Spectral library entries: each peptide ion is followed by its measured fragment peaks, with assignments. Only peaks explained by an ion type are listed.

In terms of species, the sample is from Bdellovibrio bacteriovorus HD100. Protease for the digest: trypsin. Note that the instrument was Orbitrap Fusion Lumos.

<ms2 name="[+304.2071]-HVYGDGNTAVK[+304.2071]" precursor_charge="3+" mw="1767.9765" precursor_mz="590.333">
<mzs>216.097 221.640 271.175 305.214 336.119 344.120 352.706 381.217 393.140 414.278 438.730 442.274 451.320 467.241 513.347 524.262 541.342 550.389 565.781 601.298 601.788 603.413 621.426 676.411 704.405 722.472 761.424 819.491 836.516 876.446 893.540 933.474 1047.520 1065.578</mzs>
<intensities>2 13 16 11 6 2 13 11 2 18 34 100 99 32 11 35 64 78 45 2 2 1 38 4 18 14 5 2 2 10 3 8 6 2</intensities>
<ion>"internal NT" "b1++" "b2++" "tag ion" "internal YGD" "internal GDGN" "b3++" "b4++" "internal YGDG" "a1" "b5++" "b1" "y1" "b6++" "a2" "b7++" "b2" "y2" "b8-H2O++" "b9-H2O++" "b9-NH3++" "y3-H2O" "y3" "a3" "b3" "y4" "b4" "y5-NH3" "y5" "b5" "y6" "b6" "b7" "y8"</ion>
</ms2>
P(correct): 99%

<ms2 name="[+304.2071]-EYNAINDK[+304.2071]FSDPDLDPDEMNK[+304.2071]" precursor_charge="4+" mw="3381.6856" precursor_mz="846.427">
<mzs>185.092 213.086 245.076 305.213 326.171 328.113 340.192 342.129 434.256 441.196 451.320 457.156 473.167 510.261 510.753 519.266 548.336 565.362 597.320 662.381 696.403 711.362 754.408 778.930 782.397 825.447 852.464 895.486 940.471 944.486 944.981 953.493 1037.521 1059.533 1116.078 1124.554 1152.548 1173.586</mzs>
<intensities>14 45 7 16 8 16 5 40 17 34 70 9 10 9 7 37 9 98 13 10 53 30 6 28 47 21 23 18 19 7 10 100 26 29 7 18 6 50</intensities>
<ion>"internal DP-CO" "internal DP" "internal DE" "tag ion" "internal PDL" "internal DPD" "y3-NH3++" "internal PDE" "b1" "internal DPDL" "y1" "internal DPDE" "internal PDEM" "y6-H2O++" "y6-NH3++" "y6++" "y2-NH3" "y2" "b2" "internal NDK[+304.2071]" "y3" "b3" "a4" "b8++" "b4" "y4" "b9++" "b5" "y5" "b11-H2O++" "b11-NH3++" "b11++" "y6" "b13++" "b14++" "b7" "y7" "b15++"</ion>
</ms2>
P(correct): 99%